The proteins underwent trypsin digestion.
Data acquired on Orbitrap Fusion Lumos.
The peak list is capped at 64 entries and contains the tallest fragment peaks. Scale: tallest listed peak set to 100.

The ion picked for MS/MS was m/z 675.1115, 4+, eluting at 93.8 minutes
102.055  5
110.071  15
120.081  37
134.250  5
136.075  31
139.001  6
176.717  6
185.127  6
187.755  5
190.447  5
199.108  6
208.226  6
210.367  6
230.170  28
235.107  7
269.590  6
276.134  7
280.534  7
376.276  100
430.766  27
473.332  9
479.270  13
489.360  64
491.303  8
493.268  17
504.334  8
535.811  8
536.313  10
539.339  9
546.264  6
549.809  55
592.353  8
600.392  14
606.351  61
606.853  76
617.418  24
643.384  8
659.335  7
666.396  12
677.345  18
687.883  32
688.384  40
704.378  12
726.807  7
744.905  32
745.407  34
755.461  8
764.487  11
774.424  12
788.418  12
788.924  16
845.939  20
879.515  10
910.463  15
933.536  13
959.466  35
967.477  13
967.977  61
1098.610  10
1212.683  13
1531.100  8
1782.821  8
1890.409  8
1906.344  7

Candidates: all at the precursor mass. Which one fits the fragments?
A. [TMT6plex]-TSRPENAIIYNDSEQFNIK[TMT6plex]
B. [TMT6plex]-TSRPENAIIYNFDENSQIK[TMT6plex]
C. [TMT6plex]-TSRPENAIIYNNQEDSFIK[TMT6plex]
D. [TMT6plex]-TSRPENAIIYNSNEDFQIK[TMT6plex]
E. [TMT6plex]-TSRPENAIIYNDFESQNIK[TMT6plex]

Pick D, [TMT6plex]-TSRPENAIIYNSNEDFQIK[TMT6plex]. b and y ions matched: 10 for A, 9 for B, 8 for C, 13 for D and 8 for E.

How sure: 0.99
Peaks accounted for:
102.055	imm. E
120.081	imm. F
136.075	imm. Y
185.127	internal-AI
230.170	tag ion
276.134	internal-FQ
376.276	y_1
489.360	y_2
493.268	b_7^2
549.809	b_8^2
600.392	y_3-NH3
606.351	b_9^2
606.853	b_9^2+i
617.418	y_3
687.883	b_10^2
688.384	b_10^2+i
744.905	b_11^2
745.407	b_11^2+i
764.487	y_4
788.418	b_12^2
788.924	b_12^2+i
879.515	y_5
967.477	b_15^2
1098.610	b_8